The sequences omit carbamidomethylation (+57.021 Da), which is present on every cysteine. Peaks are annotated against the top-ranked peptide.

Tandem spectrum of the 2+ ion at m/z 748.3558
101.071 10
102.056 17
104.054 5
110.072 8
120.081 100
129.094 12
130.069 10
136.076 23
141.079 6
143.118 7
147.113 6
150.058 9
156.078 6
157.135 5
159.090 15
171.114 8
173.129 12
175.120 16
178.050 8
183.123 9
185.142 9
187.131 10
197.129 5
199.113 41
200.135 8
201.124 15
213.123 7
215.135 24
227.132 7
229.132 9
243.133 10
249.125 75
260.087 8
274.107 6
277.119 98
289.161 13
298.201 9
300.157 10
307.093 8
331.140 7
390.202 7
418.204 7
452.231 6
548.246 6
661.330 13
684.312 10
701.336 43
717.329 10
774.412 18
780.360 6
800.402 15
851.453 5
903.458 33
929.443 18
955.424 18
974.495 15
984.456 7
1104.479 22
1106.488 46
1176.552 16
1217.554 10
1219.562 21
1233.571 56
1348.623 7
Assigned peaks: 102.06 (immonium E); 104.05 (immonium M); 120.08 (immonium F); 150.06 (y_1); 260.09 (SDG internal); 452.23 (b_7++); 548.25 (b_4); 661.33 (b_5); 774.41 (b_6); 903.46 (b_7); 974.50 (b_8); 1176.55 (b_10); 1233.57 (b_11)
Proposed peptide: RFDEILEASDGIM 0.99
Mods: none
Elemental formula: C64H102N16O23S
Theoretical neutral mass: 1494.7024 Da
Intensity explained: 28%
Cleavages seen: 8 of 12
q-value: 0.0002
Protein's organism: Homo sapiens
Measured neutral mass: 1494.697 Da
Peptide ends: one end was not made by the enzyme
Residues the ladder does not order: R1-E4, S9-D10

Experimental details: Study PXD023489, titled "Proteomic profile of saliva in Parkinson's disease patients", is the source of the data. Sample: Homo sapiens. Sample details: material: saliva. For digestion, trypsin was used. MS instrument: Q Exactive.